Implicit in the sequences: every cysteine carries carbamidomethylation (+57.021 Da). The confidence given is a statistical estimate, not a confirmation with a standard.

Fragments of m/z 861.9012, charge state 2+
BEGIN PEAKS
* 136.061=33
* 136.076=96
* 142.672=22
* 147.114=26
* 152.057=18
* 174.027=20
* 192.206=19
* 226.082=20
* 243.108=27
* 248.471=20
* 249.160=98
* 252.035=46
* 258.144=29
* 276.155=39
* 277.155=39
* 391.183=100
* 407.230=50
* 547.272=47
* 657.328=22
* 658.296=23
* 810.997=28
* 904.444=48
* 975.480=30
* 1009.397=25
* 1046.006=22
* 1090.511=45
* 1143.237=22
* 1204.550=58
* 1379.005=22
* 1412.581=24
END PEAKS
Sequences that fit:
#1 YLNQNDATQQGVN[Deamidated]EK (99%)
PTMs: deamidation on N13; Error: +1.3 ppm; Bonds covered: 9 of 14
Labelled peaks: 147.114 = y1 | 276.155 = y2 | 391.183 = y3 | 547.272 = y5 | 904.444 = y8 | 975.480 = y9 | 1090.511 = y10 | 1204.550 = y11 | 277.155 = b2 | 258.144 = y2-H2O | 657.328 = y6-H2O | 658.296 = y6-NH3 | 249.160 = a2 | 243.108 = int NQ | 136.076 = Imm-Y

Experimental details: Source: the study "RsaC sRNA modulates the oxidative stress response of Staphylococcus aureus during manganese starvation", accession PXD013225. The sample was taken from Staphylococcus aureus. Sample details: material: cytoplasmic proteins; method: label-free nanoLC-MS/MS. Cleavage enzyme: trypsin.